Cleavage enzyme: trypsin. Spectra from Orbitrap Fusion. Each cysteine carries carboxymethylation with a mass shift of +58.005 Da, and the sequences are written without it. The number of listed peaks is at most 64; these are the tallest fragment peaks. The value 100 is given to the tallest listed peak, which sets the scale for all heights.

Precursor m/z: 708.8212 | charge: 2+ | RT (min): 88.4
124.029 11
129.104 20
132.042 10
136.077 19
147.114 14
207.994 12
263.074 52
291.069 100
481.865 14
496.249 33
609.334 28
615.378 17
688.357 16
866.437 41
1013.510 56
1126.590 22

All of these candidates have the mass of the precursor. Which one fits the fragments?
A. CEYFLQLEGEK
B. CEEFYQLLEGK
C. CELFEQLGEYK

Final answer: C, CELFEQLGEYK. Matching b and y ions: 3 for A, 3 for B and 7 for C.

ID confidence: 0.99
Assignments: 129.104 (y1-H2O), 136.077 (imm(Y)), 147.114 (y1), 263.074 (a2), 291.069 (b2), 496.249 (y4), 609.334 (y5), 866.437 (y7), 1013.510 (y8), 1126.590 (y9)